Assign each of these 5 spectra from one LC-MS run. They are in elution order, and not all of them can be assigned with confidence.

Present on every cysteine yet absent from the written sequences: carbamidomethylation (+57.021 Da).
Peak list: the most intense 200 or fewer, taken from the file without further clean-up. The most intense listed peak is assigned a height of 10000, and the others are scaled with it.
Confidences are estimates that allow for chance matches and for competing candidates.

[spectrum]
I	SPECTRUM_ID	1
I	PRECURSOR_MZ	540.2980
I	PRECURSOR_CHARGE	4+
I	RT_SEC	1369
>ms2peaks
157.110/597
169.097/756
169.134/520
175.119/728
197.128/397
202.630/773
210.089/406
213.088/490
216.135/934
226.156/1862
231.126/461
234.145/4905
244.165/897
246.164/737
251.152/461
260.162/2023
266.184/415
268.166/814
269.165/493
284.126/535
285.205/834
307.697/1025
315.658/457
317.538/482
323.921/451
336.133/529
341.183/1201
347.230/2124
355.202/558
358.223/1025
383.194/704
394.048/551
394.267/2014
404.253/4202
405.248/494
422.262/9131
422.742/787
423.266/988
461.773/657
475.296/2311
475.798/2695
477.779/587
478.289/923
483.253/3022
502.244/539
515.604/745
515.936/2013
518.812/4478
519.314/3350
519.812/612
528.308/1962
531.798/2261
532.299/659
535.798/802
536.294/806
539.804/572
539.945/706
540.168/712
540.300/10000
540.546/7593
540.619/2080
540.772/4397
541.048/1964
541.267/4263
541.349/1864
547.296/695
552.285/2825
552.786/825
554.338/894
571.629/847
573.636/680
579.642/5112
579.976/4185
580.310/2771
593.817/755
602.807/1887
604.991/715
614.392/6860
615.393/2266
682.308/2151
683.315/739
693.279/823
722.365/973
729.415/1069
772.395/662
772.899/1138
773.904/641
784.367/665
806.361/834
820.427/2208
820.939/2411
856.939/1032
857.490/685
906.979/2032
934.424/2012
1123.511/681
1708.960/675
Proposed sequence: RKHPPVESGDTPKDPAVISK, 99%
Mods: none; Monoisotopic mass: 2157.1542 Da; Backbone bonds with an ion: 12 of 19
Peaks accounted for:
ion	m/z
int PA	169.097
int PV-28	169.134
int PV	197.128
b3-18(2+)	202.630
int DP	213.088
y2-18	216.135
int PK	226.156
y2	234.145
b4-18(2+)	251.152
b4(2+)	260.162
int PAV	268.166
int DPA	284.126
b2	285.205
y6(2+)	307.697
int PKD	341.183
y3	347.230
b6(2+)	358.223
int DPAV	383.194
a3	394.267
b3-18	404.253
b3	422.262
b7(2+)	422.742
b3 iso1	423.266
y9(2+)	477.779
b14(3+)	515.604
y10(2+)	528.308
precursor-18(4+)	535.798
precursor(4+)	540.300
precursor(4+) iso1	540.546
y16(3+)	547.296
b10(2+)	552.285
b10(2+) iso1	552.786
b16(3+)	571.629
y17(3+)	579.642
y17(3+) iso1	579.976
y17(3+) iso2	580.310
b11(2+)	602.807
y6	614.392
y6 iso1	615.393
y14(2+)	722.365
y7	729.415
b14(2+)	772.899
y16(2+)	820.427
b16(2+)	856.939

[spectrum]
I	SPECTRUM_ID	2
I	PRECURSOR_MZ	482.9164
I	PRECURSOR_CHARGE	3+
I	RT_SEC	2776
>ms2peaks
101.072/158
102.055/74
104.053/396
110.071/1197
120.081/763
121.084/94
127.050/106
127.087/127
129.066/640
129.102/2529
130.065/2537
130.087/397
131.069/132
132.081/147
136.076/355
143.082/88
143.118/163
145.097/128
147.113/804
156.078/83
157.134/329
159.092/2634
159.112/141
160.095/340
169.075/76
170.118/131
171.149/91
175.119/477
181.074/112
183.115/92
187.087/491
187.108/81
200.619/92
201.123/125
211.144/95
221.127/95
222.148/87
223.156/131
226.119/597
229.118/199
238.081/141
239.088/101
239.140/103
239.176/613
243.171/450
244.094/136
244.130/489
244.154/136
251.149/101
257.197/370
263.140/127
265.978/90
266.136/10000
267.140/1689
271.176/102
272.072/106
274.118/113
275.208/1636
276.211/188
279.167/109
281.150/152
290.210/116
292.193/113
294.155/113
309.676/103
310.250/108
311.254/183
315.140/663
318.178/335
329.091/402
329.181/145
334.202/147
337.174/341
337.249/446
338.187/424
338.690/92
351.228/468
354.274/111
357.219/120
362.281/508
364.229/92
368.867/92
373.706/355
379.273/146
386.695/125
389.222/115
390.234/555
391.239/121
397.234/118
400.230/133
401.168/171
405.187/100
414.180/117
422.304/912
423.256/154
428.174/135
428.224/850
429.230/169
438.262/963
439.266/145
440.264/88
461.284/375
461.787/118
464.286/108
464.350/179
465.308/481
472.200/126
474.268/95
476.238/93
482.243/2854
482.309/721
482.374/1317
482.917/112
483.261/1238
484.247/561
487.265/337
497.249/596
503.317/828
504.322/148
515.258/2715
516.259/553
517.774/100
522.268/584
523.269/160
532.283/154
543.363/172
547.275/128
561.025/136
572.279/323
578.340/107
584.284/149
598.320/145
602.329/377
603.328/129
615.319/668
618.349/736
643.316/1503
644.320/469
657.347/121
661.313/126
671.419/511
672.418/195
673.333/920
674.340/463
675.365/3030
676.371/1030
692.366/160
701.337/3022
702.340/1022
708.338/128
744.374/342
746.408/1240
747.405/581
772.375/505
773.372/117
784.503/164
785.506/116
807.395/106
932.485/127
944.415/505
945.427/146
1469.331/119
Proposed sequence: (+43.01)-DRISWAGDLDKK, 99%
Mods: carbamylation on the N-terminus; Monoisotopic mass: 1445.7263 Da; Backbone bonds with an ion: 10 of 11
Peaks accounted for:
ion	m/z
y1-18	129.102
y1-17	130.087
y1	147.113
Imm-W	159.092
Imm-W iso1	160.095
y3-17(2+)	187.108
int AGD	244.094
y2-18	257.197
y2	275.208
y2 iso1	276.211
y5(2+)	309.676
b2	315.140
y6-18(2+)	329.181
y6(2+)	338.187
y6(2+) iso1	338.690
y7(2+)	373.706
b6(2+)	386.695
y3	390.234
y3 iso1	391.239
a3	400.230
int GDLD	401.168
b3	428.224
b3 iso1	429.230
precursor(3+)	482.917
a4	487.265
b4-18	497.249
y4	503.317
y4 iso1	504.322
b4	515.258
b4 iso1	516.259
y5	618.349
y6-18	657.347
y6	675.365
y6 iso1	676.371
b5	701.337
b5 iso1	702.340
a6	744.374
y7	746.408
y7 iso1	747.405
b6	772.375
b6 iso1	773.372
y8	932.485
b8	944.415
b8 iso1	945.427

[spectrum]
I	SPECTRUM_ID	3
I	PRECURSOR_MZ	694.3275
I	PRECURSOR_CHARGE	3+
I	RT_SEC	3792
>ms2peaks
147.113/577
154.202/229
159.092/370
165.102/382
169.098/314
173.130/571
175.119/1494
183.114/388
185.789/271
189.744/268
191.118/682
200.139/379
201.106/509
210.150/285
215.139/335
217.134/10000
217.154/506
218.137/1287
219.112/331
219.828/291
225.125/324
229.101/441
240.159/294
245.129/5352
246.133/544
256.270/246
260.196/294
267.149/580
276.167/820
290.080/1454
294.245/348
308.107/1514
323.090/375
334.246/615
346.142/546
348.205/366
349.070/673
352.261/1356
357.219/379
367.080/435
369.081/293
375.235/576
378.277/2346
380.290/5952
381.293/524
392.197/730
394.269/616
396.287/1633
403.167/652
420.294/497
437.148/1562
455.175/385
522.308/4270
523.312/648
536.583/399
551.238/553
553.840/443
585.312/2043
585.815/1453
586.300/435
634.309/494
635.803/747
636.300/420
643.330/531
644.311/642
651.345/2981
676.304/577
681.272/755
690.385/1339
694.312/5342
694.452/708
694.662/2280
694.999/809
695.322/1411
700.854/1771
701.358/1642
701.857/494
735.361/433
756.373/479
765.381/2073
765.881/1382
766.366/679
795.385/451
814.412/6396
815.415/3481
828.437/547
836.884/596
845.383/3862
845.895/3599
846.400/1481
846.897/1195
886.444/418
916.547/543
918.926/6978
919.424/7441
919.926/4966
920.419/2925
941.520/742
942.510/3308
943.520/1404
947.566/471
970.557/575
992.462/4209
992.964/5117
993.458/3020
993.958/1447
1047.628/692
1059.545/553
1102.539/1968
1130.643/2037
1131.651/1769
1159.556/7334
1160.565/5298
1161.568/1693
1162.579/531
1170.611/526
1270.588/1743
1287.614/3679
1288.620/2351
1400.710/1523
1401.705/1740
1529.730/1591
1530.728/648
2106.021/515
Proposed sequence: PFFCELQGCKYEFVTR, 99%
Mods: only the fixed ones; Monoisotopic mass: 2079.9547 Da; Backbone bonds with an ion: 15 of 15
Peaks accounted for:
ion	m/z
y1	175.119
a2	217.134
a2 iso1	218.137
b2	245.129
b2 iso1	246.133
y2	276.167
int CE	290.080
int FC	308.107
y3	375.235
b3	392.197
int CEL	403.167
int FCE	437.148
int FFC	455.175
y4	522.308
y4 iso1	523.312
y10-17(2+)	635.803
y10-17(2+) iso1	636.300
y10(2+)	644.311
y5	651.345
b5	681.272
y11(2+)	700.854
y11(2+) iso1	701.358
y11(2+) iso2	701.857
y12-18(2+)	756.373
y12(2+)	765.381
y12(2+) iso1	765.881
y6	814.412
y6 iso1	815.415
y13-17(2+)	836.884
y13(2+)	845.383
y14(2+)	918.926
y14(2+) iso1	919.424
y14(2+) iso2	919.926
y7	942.510
y7 iso1	943.520
y15(2+)	992.462
y15(2+) iso1	992.964
y15(2+) iso2	993.458
y15(2+) iso3	993.958
y8	1102.539
y9	1159.556
y9 iso1	1160.565
y9 iso2	1161.568
y9 iso3	1162.579
y10-17	1270.588
y10	1287.614
y10 iso1	1288.620
y11	1400.710
y11 iso1	1401.705
y12	1529.730
y12 iso1	1530.728

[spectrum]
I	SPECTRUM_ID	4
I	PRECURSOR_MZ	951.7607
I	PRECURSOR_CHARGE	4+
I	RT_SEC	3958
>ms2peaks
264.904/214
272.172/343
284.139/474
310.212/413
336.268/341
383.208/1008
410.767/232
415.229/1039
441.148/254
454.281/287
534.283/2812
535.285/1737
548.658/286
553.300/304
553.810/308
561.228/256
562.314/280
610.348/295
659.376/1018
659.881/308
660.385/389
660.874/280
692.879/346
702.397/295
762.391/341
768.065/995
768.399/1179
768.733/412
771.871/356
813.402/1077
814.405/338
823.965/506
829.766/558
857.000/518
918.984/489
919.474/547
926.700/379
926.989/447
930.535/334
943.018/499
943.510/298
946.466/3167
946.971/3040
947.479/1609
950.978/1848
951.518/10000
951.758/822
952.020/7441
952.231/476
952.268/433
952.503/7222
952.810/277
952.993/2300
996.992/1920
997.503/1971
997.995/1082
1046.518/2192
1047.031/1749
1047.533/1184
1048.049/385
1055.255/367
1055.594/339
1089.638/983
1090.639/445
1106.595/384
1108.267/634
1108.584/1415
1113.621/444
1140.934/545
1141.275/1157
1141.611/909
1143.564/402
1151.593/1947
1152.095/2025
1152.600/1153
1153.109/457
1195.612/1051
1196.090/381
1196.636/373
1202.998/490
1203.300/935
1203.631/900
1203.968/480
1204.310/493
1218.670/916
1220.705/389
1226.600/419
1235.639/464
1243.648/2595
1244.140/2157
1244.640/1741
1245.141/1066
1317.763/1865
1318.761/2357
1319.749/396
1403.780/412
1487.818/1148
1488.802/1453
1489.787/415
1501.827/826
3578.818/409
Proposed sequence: VPWVCPRPLVLPSPLVTPGSNSQERYIQAEREK via the M+1 peak, 60%
Peaks accounted for:
ion	m/z
int PLV	310.212
b3	383.208
y3-17	415.229
b9(2+)	553.300
b11(2+)	659.376
b11(2+) iso1	659.881
b11(2+) iso2	660.385
y20(3+)	768.065
y20(3+) iso1	768.399
y20(3+) iso2	768.733
y16(2+)	946.466
y16(2+) iso1	946.971
y16(2+) iso2	947.479
y17(2+)	996.992
y18(2+)	1046.518
y30(3+)	1140.934
y30(3+) iso1	1141.275
y30(3+) iso2	1141.611
y20(2+)	1151.593
y20(2+) iso1	1152.095
y20(2+) iso2	1152.600
y20(2+) iso3	1153.109
y22(2+)	1243.648
y22(2+) iso1	1244.140
y22(2+) iso2	1244.640
y22(2+) iso3	1245.141
b11	1317.763
b11 iso1	1318.761
b13	1501.827

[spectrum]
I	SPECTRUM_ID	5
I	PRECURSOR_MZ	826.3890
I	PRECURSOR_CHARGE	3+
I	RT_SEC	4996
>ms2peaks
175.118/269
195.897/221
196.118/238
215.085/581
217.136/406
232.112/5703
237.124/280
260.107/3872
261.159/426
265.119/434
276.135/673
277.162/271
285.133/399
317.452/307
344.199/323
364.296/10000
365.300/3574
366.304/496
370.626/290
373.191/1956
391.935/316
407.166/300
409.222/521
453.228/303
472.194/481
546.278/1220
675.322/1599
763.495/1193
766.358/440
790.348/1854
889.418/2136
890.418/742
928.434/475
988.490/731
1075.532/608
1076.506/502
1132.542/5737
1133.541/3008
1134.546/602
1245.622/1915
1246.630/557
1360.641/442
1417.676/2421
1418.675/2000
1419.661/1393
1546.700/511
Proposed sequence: CVLFTYFQGDIGSVVDEHFSR via the M+1 peak, 70%; else CVLFTYFQ(+0.98)GDIGSVVDEHFSR, 20%
A deamidated peptide is hard to tell from a heavier isotope of the unmodified one.
Peaks accounted for under the best match:
ion	m/z
y1	175.118
a2	232.112
int TY-28	237.124
b2	260.107
int LF	261.159
int TY	265.119
int FQ	276.135
int HF	285.133
b3	373.191
y3	409.222
y4	546.278
y5	675.322
b6-18	766.358
y6	790.348
y7	889.418
y7 iso1	890.418
y16(2+)	928.434
y8	988.490
y10	1132.542
y10 iso1	1133.541
y10 iso2	1134.546
y11	1245.622
y11 iso1	1246.630
y12	1360.641
y13	1417.676
y13 iso1	1418.675

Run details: Species sampled: Homo sapiens. Sample conditions: strain: U2OS; treatment: hydroxyurea; time: 2 h; extract: His10-SUMO-2 conjugate purification (denaturing). Cleavage enzyme: trypsin. The spectra were recorded with HCD fragmentation.